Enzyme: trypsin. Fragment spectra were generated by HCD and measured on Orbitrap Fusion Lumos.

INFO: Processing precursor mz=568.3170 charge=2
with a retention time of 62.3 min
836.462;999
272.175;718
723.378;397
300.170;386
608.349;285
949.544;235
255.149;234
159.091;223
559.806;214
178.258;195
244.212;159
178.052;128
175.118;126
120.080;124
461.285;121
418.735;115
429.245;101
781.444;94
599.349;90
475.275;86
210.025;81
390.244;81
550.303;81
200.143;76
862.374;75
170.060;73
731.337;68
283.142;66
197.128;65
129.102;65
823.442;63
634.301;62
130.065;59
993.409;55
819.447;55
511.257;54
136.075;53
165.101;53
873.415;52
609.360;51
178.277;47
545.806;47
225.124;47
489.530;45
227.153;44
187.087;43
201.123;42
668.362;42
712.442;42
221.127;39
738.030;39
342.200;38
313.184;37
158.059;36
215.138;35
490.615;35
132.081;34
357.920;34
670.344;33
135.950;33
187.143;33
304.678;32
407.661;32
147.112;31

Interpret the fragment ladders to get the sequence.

Taking the precursor at m/z 568.3170 with its charge of 2+, we get a neutral mass of 1134.619 Da.

y fragments, read from the C-terminus, starting with one water and one proton (19.018):
y1 175.118: +156.100 = R
y3 390.244: +215.126 = a gap consistent with K + S
y4 461.285: +71.041 = A
y5 608.349: +147.064 = F
y6 723.378: +115.029 = D
y7 836.462: +113.084 = L/I
y8 949.544: +113.082 = L/I
Going from the last y ion to the whole peptide (MH+): 186.08 = W

Result: WLLDFA(215.126 Da)R, incomplete where a mass is shown. L stands for leucine or isoleucine, which have the same mass.

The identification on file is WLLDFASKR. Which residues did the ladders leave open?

The gap of 215.126 is SK, calculated 215.127.
Its calculated mass is 1134.619 Da, and the precursor gives 1134.619.

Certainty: 99%
Fragment matches: 120.080 (imm F), 159.091 (imm W), 175.118 (y1), 272.175 (a2), 300.170 (b2), 304.678 (y5++), 342.200 (int(LLD)), 390.244 (y3), 418.735 (y7++), 461.285 (y4), 475.275 (y8++), 559.806 (precursor-NH3++), 608.349 (y5), 723.378 (y6), 836.462 (y7), 949.544 (y8)